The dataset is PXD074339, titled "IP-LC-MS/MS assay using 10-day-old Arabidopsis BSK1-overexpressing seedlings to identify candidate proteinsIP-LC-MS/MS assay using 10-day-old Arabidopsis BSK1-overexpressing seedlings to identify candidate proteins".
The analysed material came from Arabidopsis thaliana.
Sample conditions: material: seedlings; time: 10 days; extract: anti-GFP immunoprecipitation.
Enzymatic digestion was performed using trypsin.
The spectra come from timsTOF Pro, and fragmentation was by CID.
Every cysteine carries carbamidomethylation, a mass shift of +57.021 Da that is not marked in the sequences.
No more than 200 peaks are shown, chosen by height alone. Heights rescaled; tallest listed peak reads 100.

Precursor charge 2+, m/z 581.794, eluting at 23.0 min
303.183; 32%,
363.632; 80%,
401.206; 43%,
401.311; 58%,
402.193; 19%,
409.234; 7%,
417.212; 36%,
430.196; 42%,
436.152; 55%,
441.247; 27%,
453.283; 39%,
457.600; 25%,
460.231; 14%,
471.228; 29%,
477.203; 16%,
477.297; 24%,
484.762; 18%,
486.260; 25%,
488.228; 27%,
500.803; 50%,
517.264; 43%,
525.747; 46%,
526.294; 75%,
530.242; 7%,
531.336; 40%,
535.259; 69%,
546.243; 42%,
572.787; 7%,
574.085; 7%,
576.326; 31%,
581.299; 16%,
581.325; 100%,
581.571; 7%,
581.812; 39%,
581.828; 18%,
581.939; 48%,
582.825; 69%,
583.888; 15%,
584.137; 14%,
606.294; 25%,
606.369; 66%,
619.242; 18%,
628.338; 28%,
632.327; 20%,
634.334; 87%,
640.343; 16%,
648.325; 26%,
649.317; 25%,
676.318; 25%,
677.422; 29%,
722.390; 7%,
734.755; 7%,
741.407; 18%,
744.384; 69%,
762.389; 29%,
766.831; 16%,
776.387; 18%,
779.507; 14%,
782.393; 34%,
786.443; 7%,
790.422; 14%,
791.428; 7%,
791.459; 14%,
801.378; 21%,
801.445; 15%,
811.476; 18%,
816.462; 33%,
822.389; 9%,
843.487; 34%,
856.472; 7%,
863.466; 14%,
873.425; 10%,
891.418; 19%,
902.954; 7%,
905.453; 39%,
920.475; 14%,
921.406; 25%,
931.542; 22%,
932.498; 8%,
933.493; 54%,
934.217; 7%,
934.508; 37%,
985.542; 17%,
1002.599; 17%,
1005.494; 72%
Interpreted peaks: [(535.259, "y5"), (634.334, "y6"), (762.389, "y7"), (932.498, "y9"), (401.206, "b4"), (628.338, "b6"), (460.231, "y4-H2O"), (744.384, "y7-H2O"), (572.787, "p-H2O++")]
Potential peptides: {"TEAVQVGEMAK": "fairly confident"}
PTMs: none | Formula: C48H83N13O18S | Monoisotopic mass: 1161.5700 Da | Share of listed intensity explained: 14% | Bond coverage: 4 of 10 | Residues the ladder does not order: T1-E2, A3-V4, G7-K11